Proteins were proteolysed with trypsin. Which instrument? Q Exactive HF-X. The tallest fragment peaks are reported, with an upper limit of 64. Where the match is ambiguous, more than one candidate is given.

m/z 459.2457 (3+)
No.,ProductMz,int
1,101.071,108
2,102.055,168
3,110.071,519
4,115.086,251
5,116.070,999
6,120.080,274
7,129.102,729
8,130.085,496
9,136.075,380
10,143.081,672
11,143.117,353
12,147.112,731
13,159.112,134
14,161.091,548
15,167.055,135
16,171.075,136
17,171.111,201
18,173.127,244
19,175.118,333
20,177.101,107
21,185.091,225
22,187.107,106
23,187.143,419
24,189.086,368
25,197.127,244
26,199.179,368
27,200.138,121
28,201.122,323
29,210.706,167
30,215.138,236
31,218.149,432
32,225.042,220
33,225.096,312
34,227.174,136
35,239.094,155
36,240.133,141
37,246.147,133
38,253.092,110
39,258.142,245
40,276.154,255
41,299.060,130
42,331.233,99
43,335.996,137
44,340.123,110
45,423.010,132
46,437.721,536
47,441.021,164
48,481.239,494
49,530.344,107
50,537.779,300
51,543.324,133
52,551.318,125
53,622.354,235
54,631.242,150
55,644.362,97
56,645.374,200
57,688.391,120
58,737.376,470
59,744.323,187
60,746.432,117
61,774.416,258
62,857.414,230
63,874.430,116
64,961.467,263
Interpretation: STIISHDAGYIAK
Certainty: 0.99
Chemical formula: C61H98N16O20
Mass error: +0.7 ppm
Specificity: one end was not made by the enzyme
Order taken from the database: S1-T2, G9-Y10
Matched peaks:
147.112: y1
218.149: y2
331.233: y3
551.318: y5
622.354: y6
737.376: y7
874.430: y8
437.721: y8^2+
961.467: y9
481.239: y9^2+
537.779: y10^2+
189.086: b2
129.102: y1-H2O
130.085: y1-NH3
200.138: y2-H2O
201.122: y2-NH3
857.414: y8-NH3
171.075: b2-H2O
161.091: a2
340.123: int(SHD)
110.071: H immonium
136.075: Y immonium